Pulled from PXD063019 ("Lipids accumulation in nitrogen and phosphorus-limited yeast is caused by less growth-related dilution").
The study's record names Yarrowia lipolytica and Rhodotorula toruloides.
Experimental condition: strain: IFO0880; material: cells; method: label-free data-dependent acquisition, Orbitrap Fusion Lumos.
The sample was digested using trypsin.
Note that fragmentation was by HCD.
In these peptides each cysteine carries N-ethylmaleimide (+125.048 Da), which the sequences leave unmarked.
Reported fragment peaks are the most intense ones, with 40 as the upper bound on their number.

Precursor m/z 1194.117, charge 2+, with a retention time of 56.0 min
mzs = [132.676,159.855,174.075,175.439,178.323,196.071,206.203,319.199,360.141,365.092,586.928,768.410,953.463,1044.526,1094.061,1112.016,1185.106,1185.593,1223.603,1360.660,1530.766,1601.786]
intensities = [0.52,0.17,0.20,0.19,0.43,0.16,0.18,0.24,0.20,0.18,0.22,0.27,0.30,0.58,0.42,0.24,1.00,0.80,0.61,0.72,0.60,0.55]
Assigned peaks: 319.199 [y3] | 953.463 [y9] | 1223.603 [y12] | 1360.660 [y13] | 1530.766 [y15] | 1044.526 [y21++] | 1094.061 [y22++] | 1185.106 [precursor-H2O++]
Assignment: SIVNVSSVAGLHGNVGQTNYATAK
Chance of being right: 0.90
Mods: none
Calculated mass: 2386.2241 Da
Bonds covered: 7 of 23
Stretches of unproven order: S1-I2, N4-A9, G10-L11, G13-V15, G16-A21, T22-K24